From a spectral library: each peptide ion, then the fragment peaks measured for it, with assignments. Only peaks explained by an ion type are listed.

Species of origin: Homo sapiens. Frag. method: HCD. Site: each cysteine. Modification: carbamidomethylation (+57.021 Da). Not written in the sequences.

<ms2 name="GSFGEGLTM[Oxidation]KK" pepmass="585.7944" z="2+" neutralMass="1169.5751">
<mz>120.081 129.102 130.086 147.112 205.097 274.119 349.151 402.716 440.234 481.766 513.767 523.292 553.794 557.280 576.789 629.399 693.393 758.434 815.459 822.440 861.439 879.458 1026.526</mz>
<intensity>100 26 8 20 10 24 10 8 30 15 53 21 41 11 14 28 54 10 37 20 9 54 7</intensity>
<ion>"imm F" "y(1)-H2O" "y(1)-NH3" "y(1)" "int(FG)" "b(3)-H2O" "b(4)" "y(7)-H2O++" "y(8)++" "y(9)-CH4SO++" "y(9)++" "y(4)" "precursor-CH4SO++" "y(10)++" "precursor-H2O++" "y(6)-CH4SO" "y(6)" "y(7)-CH4SO" "y(8)-CH4SO" "y(7)" "y(8)-H2O" "y(8)" "y(9)"</ion>
</ms2>
Confidence in the match: almost certain

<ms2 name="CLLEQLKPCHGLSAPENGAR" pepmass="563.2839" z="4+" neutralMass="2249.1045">
<mz>101.071 110.072 133.043 175.118 243.134 246.127 274.121 303.179 322.161 371.192 387.205 417.221 528.251 546.263 643.315 683.322 714.347 801.379 804.403</mz>
<intensity>6 41 17 23 8 100 23 9 51 10 7 34 7 34 73 9 18 38 8</intensity>
<ion>"imm Q" "imm H" "a(1)" "y(1)" "int(LE)" "a(2)" "b(2)" "y(3)" "y(6)++" "int(LEQ)" "b(3)" "y(4)" "y(5)-H2O" "y(5)" "y(6)" "y(13)++" "y(7)" "y(8)" "b(14)++"</ion>
</ms2>
Confidence in the match: almost certain